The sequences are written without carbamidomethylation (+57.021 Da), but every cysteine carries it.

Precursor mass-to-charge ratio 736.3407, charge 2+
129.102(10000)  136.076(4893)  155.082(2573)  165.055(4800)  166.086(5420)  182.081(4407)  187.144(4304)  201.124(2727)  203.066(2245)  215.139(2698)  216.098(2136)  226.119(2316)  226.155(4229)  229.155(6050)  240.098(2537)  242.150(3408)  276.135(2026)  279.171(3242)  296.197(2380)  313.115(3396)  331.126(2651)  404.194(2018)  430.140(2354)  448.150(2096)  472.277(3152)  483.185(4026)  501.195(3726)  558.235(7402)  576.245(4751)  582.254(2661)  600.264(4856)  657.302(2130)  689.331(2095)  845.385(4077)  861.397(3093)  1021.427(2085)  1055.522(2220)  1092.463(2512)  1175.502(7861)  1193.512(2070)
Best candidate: DSQSTVKDCATIF
Assignment confidence: 99%
Lower-ranked matches: none found
Modifications: only the fixed ones; Formula: C61H98N16O24S; Calculated monoisotopic mass: 1470.6661 Da; Mass error: +0.5 ppm; Backbone bonds with an ion: 7 of 12; Protein match: GB1/RHD3-type G domain-containing protein (atln-1, Q9BMU4); Residues the ladder does not order: D1-S2, S4-D8
Assigned peaks: y1 = 166.09, y2 = 279.17, b2 = 203.07, b3 = 331.13, b8 = 861.40, b9 = 1021.43, b10 = 1092.46, b11 = 1193.51, b3-H2O = 313.12, b5-H2O = 501.20, b6-H2O = 600.26, b11-H2O = 1175.50, int(DCAT) = 448.15

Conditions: The origin of the sample is Caenorhabditis elegans. Conditions of this sample: strain: syp-4::ha(ie29); gfp::cosa-1(meIs8); genotype: HA-tagged SYP-4, GFP-tagged COSA-1; material: meiotic nuclei from germline; time: young adult (48 hours after L1); medium: peptone-enriched nematode growth medium with E. coli OP50; treatment: bait: anti-HA antibody (SYP-4::HA); extract: anti-HA immunoprecipitation, in-gel digestion. The protease here was chymotrypsin.